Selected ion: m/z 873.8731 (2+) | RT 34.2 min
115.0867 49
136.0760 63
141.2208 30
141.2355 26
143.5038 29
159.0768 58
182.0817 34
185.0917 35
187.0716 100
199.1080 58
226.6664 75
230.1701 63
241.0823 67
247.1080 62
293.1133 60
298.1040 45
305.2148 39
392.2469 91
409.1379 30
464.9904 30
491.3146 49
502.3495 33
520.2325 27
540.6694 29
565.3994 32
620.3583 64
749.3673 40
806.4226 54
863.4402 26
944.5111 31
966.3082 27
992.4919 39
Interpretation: [TMTpro]-SVEGEGEEEGEEY
Estimated confidence: very strong, 99%
PTMs: a TMTpro tag on the N-terminus
Monoisotopic mass: 1745.7440 Da
Mass error: -7.1 ppm
Matched intensity: 35%
Backbone bonds with an ion: 7 of 12
Precursor neutral mass: 1745.732 Da
Interpreted peaks:
115.0867 49 unassigned
136.0760 63 immonium Y
141.2208 30 unassigned
141.2355 26 unassigned
143.5038 29 unassigned
159.0768 58 unassigned
182.0817 34 y1
185.0917 35 unassigned
187.0716 100 unassigned
199.1080 58 unassigned
226.6664 75 unassigned
230.1701 63 unassigned
241.0823 67 unassigned
247.1080 62 unassigned
293.1133 60 y2-H2O
298.1040 45 unassigned
305.2148 39 tag ion
392.2469 91 b1
409.1379 30 unassigned
464.9904 30 unassigned
491.3146 49 b2
502.3495 33 unassigned
520.2325 27 unassigned
540.6694 29 unassigned
565.3994 32 unassigned
620.3583 64 b3
749.3673 40 unassigned
806.4226 54 b5
863.4402 26 b6
944.5111 31 unassigned
966.3082 27 unassigned
992.4919 39 b7

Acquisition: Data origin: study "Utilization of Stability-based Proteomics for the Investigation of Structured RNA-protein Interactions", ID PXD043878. Sampled organism(s): Homo sapiens. Sample conditions: strain: LNCaP; material: nuclear lysate. The sample was digested using trypsin. Instrument: Orbitrap Exploris 480; fragmentation: HCD.